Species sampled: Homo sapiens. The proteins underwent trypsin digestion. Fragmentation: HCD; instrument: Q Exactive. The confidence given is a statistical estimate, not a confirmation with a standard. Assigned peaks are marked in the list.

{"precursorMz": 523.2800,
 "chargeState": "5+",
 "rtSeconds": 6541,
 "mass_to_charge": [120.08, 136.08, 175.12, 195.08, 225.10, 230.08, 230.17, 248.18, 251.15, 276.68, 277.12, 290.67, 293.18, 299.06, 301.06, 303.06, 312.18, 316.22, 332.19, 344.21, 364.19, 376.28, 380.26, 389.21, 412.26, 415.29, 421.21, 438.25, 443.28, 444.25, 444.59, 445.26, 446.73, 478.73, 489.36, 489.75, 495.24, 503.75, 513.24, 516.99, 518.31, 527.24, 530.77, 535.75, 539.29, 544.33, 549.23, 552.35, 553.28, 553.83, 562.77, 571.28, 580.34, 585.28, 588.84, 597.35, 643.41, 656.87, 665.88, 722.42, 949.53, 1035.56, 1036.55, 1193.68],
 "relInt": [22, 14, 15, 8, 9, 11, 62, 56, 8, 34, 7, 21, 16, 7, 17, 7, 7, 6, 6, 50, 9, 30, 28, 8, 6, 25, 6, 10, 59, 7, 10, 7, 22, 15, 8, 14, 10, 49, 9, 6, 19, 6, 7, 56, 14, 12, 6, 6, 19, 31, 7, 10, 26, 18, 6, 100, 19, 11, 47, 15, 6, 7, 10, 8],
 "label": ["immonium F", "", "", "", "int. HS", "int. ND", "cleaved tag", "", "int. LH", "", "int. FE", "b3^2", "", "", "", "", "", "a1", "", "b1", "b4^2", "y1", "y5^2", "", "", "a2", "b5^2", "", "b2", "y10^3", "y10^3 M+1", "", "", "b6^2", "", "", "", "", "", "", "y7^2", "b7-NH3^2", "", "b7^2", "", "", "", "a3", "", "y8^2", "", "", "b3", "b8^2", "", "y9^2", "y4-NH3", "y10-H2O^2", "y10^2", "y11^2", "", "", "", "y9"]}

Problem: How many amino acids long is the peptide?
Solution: The peptide has 19 residues.

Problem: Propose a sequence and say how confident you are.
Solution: {"[TMT6plex]-NVHM[Oxidation]NDNVLHSAFEVGARK[TMT6plex]": "near certain"}